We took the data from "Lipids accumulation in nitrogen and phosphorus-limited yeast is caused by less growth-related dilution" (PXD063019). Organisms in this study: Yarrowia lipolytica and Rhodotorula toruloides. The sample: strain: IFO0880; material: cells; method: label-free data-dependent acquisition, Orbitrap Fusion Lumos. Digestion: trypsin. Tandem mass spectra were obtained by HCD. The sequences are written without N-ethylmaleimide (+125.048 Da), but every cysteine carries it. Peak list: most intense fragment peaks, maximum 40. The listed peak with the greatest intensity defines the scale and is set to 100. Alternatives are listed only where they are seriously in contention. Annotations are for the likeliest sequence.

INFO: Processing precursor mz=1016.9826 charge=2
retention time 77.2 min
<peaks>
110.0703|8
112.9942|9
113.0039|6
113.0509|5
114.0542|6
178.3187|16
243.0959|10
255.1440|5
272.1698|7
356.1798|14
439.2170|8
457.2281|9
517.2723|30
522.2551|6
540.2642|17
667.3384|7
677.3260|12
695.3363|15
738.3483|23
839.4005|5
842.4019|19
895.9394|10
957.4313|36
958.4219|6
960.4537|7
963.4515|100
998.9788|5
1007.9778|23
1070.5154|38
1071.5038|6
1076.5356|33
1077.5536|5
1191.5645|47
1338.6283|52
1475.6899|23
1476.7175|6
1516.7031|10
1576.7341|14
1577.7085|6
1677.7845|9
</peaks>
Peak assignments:
y2+: 272.1698
y5+: 517.2723
y9+: 963.4515
y10+: 1076.5356
y11+: 1191.5645
y12+: 1338.6283
y13+: 1475.6899
y13++: 738.3483
y14+: 1576.7341
y15+: 1677.7845
y15++: 839.4005
y16++: 895.9394
y17++: 960.4537
b1+: 114.0542
b2+: 243.0959
b3+: 356.1798
b4+: 457.2281
b6+: 695.3363
b7+: 842.4019
b8+: 957.4313
b9+: 1070.5154
b13+: 1516.7031
y2-NH3+: 255.1440
b4-H2O+: 439.2170
b5-H2O+: 540.2642
b6-H2O+: 677.3260
a6+: 667.3384
parent-H2O++: 1007.9778
imm(H): 110.0703
Proposed peptides:
1. [+42.0106]-AELTTHFDIPYADASSPR (prob. 99%)
Mods: acetylation on the N-terminus; Calculated mass: 2031.9538 Da; Intensity explained: 89%; Backbone bonds with an ion: 11 of 17; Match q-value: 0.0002; Precursor neutral mass: 2031.951 Da